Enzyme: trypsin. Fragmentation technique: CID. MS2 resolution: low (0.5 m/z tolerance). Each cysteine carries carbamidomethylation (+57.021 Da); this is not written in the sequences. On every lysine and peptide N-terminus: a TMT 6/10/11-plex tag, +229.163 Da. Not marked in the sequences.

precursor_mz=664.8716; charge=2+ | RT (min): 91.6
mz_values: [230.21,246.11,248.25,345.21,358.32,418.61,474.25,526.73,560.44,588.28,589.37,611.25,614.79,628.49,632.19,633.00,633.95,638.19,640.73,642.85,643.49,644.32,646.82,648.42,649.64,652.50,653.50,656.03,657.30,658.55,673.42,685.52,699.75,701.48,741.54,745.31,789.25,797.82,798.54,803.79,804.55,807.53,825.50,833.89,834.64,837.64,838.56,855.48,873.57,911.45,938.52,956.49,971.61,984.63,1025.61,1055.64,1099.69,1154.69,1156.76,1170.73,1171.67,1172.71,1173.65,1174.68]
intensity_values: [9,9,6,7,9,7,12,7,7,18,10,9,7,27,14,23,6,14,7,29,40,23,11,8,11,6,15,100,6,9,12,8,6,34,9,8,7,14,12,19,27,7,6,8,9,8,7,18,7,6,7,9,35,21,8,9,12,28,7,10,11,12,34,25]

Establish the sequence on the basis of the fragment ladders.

Precursor: m/z 664.8716; charge: 2+; neutral mass: 1327.729 Da.

Take water plus a proton (19.018) as the start and read the y series from the C-terminus:
y? 628.49: +609.47 = a gap (residues unknown)
y? 741.54: +113.05 = L/I
y? 984.63: +243.09 = possibly D + Q, or E + N, or G + W, or R + S
From: last y ion; to: whole peptide (MH+); difference: 344.11 = D with the terminal +229.16

b series | from N-terminus | start H+ (1.007):
b1 345.21: +344.20 = D with the terminal +229.16
b3 588.28: +243.07 = possibly D + Q, or E + N, or G + W, or R + S
b4 701.48: +113.20 = L/I
b5 798.54: +97.06 = P
b7 956.49: +157.95 = possibly A + S, or G + T
b8 1055.64: +99.15 = V
b9 1154.69: +99.05 = V
What remains between the final b ion and the whole peptide (MH+, less water)? 156.04 = R

Combined: D{243.07}LP{157.95}VVR. These steps give only the mass of each gap. L = Leu or Ile.

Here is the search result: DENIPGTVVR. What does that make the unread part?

243.07 = EN (calculated 243.086)
157.95 = GT (calculated 158.069)
Calculated mass 1327.730 Da; observed 1327.729 Da.

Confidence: high
Identified fragments: b1 at 345.21, b2 or y4 at 474.25, a3 at 560.44, b3 at 588.28, y6 at 628.49, precursor-H2O(2+) at 656.03, a4 at 673.42, b4 at 701.48, y7 at 741.54, b5 at 798.54, y8 or b6 at 855.48, b7-H2O at 938.52, b7 at 956.49, y9 at 984.63, b8 at 1055.64, b9 at 1154.69